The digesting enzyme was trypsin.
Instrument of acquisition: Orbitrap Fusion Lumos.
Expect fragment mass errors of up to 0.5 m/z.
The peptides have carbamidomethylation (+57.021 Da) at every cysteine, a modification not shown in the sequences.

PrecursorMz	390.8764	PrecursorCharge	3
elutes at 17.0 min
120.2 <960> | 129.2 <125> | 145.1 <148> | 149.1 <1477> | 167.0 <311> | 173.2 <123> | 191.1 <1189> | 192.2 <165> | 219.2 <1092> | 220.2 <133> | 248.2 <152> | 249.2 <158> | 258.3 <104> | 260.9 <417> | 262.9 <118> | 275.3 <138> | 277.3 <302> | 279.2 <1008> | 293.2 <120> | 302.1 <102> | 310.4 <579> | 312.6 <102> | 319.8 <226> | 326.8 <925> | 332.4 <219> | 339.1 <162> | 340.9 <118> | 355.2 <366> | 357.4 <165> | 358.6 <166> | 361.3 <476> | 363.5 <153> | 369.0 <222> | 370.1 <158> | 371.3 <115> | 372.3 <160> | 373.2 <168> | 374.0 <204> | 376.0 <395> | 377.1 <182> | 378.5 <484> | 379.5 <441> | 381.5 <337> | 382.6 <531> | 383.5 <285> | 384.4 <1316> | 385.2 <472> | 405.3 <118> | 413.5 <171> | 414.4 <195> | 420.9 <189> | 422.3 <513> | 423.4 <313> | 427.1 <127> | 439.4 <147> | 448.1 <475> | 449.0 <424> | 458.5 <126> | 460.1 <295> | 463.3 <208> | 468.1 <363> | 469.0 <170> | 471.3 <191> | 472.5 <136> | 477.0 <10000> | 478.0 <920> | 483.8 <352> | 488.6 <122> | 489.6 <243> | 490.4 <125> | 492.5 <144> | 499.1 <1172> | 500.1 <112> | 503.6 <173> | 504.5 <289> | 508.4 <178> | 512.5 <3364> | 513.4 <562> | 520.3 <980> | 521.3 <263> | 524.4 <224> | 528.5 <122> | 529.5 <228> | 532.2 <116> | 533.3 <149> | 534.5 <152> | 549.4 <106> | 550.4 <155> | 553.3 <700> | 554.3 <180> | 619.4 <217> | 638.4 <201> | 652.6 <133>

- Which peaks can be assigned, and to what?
  y_3+ +LTK = 361.3, y_4+ +Y = 524.4, y_5+ +N = 638.4, y_5++ = 319.8, y_8++ +GEK = 477.0, y_9++ +A = 512.5, b_2+ +FA = 219.2, a_2+ = 191.1, immonium F = 120.2

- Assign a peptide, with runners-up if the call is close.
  {"FAGEKNYLTK": "99%"}

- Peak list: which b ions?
  b2.

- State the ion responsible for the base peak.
  The signal at m/z 477.0 corresponds to y_8++, namely the last 8 residues (GEKNYLTK), charge 2+.